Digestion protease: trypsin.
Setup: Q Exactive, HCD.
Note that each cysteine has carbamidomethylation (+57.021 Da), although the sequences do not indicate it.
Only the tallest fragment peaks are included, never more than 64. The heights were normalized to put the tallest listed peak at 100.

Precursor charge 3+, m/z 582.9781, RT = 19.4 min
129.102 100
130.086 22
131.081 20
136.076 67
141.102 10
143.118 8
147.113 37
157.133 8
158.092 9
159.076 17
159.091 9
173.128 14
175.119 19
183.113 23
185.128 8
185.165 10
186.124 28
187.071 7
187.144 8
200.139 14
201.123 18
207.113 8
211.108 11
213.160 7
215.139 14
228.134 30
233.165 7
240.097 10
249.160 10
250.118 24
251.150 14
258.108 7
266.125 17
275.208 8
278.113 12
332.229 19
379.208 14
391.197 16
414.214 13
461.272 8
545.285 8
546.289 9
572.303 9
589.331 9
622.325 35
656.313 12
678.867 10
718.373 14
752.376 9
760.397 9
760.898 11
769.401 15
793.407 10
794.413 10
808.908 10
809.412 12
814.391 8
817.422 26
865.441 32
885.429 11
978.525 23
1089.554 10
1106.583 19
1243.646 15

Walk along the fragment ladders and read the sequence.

The uncharged mass of the precursor at m/z 582.9781 (3+) is 1745.912 Da.

With water plus a proton (19.018) as the starting point, the y ladder from the C-terminus reads:
y1 147.113: +128.095 = K
y2 275.208: +128.095 = K
y3 332.229: +57.021 = G
y4 461.272: +129.043 = E
y5 589.331: +128.059 = Q
y6 718.373: +129.042 = E
y7 865.441: +147.068 = F
y8 978.525: +113.084 = L/I
y9 1106.583: +128.058 = Q
y10 1243.646: +137.063 = H
From the final y ion to the whole peptide (MH+): 503.27 = unidentified residues

The b series goes from the N-terminus, and its starting value is a proton (1.007):
b2 228.134: +227.127 = possibly A + R, or L/I + N, or Q + V (order not shown)
b3 391.197: +163.063 = Y
b? 769.401: +378.204 = unidentified residues

Joining the ladders at b 391.197 and y 1243.646: 113.08 = L/I

Together the steps give {227.127}YLHQLFEQEGKK, with each open stretch written as its mass. I and L are not distinguished.

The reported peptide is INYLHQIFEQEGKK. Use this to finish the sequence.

227.127: IN, 227.127 by calculation
Peptide mass: 1745.910 Da (calculated).

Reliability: confident, 99%
Interpreted peaks:
147.11,y1
275.21,y2
332.23,y3
461.27,y4
589.33,y5
718.37,y6
865.44,y7
978.53,y8
1106.58,y9
1243.65,y10
622.33,y10++
678.87,y11++
760.40,y12++
817.42,y13++
228.13,b2
391.20,b3
769.40,b6
129.10,y1-H2O
130.09,y1-NH3
572.30,y5-NH3
1089.55,y9-NH3
545.29,y9-NH3++
808.91,y13-NH3++
211.11,b2-NH3
752.38,b6-NH3
200.14,a2
159.08,EG-CO internal
186.12,GK internal
187.07,EG internal
240.10,EQ-H2O internal
250.12,NY-CO internal
251.15,LH internal
258.11,EQ internal
266.13,HQ internal
278.11,NY internal
379.21,LHQ internal
414.21,YLH internal
136.08,imm(Y)
760.90,y12++ 13C
809.41,y13-NH3++ 13C